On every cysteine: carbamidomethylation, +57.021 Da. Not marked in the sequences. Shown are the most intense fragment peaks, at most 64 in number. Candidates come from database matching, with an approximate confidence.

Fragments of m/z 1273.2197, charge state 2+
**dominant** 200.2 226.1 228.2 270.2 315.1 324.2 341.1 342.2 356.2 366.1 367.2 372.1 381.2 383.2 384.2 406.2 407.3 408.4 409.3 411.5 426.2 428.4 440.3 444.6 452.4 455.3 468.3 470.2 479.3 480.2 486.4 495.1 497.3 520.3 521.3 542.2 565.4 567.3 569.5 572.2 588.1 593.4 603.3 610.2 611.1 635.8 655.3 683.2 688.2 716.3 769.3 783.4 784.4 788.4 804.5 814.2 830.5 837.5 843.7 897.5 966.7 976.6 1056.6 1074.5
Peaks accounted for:
- 406.2: y4
- 783.4: y7
- 270.2: b3
- 383.2: b4
- 497.3: b5
- 479.3: b5-H2O
- 593.4: b6-NH3
- 837.5: b9-H2O
Assignment: GVILNISSASGMLPVPLLTIYSATK
Estimated confidence: probable, 90%
Alternatives: -
Share of listed intensity explained: 16%

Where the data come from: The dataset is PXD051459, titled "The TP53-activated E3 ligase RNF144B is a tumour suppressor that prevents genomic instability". The analysed material came from Mus musculus. Recorded for this sample: material: oncogene-expressing (E1A, HRas G12V) mouse embryonic fibroblasts; genotype: Rnf144b knockdown (shRNA); medium: DMEM with 10% FBS. The digest was prepared with trypsin. MS2 spectra: HCD, acquired on Orbitrap Eclipse. Expect fragment mass errors of up to 0.5 m/z.